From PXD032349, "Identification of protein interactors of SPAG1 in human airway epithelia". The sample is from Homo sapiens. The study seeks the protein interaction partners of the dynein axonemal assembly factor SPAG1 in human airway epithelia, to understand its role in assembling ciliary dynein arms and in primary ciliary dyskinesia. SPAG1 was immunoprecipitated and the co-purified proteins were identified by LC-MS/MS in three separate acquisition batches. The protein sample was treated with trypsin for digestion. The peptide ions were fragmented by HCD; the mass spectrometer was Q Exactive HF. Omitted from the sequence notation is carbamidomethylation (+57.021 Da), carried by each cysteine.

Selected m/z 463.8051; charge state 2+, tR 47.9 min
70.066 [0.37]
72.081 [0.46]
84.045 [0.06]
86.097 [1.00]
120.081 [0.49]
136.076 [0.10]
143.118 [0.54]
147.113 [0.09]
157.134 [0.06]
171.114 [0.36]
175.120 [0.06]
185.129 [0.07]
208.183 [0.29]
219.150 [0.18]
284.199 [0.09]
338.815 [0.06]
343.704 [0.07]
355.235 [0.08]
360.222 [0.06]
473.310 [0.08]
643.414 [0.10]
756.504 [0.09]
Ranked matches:
1. AVLAVLAAAK, probability 99%
Modified residues: none; Precursor mass error: -0.4 ppm; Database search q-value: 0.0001; Protein: Dynein axonemal heavy chain 5 (DNAH5, Q8TE73); Organism: Homo sapiens; Measured neutral mass: 925.596 Da; Stretches of unproven order: A1-V2
Fragment assignments: 72.081: imm(V); 86.097: imm(L/I); 143.118: a2; 147.113: y1; 157.134: int(LA-CO); 171.114: b2; 185.129: int(LA); 284.199: b3; 355.235: b4; 360.222: y4; 473.310: y5; 643.414: y7; 756.504: y8